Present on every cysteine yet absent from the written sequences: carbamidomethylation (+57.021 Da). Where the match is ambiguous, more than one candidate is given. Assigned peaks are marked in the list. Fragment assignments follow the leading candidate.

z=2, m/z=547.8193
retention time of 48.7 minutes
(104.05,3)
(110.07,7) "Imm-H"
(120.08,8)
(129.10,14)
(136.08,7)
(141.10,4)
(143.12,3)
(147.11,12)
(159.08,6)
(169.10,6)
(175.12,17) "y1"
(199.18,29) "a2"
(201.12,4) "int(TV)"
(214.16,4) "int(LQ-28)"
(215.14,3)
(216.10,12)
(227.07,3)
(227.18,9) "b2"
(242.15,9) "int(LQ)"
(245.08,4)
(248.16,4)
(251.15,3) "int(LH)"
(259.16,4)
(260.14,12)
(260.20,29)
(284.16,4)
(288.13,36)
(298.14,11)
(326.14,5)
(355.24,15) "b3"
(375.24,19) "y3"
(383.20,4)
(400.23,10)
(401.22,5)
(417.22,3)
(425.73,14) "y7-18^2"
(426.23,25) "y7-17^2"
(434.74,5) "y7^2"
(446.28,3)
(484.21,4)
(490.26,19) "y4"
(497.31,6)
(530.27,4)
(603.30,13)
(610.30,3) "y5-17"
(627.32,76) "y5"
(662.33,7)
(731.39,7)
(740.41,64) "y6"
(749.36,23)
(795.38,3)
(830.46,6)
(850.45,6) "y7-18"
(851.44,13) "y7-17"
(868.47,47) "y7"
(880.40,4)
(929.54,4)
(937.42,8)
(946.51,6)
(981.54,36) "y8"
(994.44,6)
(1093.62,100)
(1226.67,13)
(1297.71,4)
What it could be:
#1 LLQLHDTVR [0.99]
Monoisotopic mass: 1093.6244 Da; Precursor error: -0.3 ppm; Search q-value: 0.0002
Likely interfering peptide: EDVAPAEVVKPEETK (3+, m/z 547.62): y1 147.11, b2 245.08, y2 248.16, y5 603.30, y7 830.46, y8 929.54, y11 1226.67, y12 1297.71

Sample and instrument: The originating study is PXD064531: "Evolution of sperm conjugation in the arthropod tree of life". Experimental condition: organism: Cuerna striata; material: spermatostyles (pooled from several males); extract: SDS-PAGE gel slice, in-gel tryptic digest; fraction: gel slice 3. Proteolytic enzyme: trypsin. Instrument of acquisition: Orbitrap Fusion Lumos.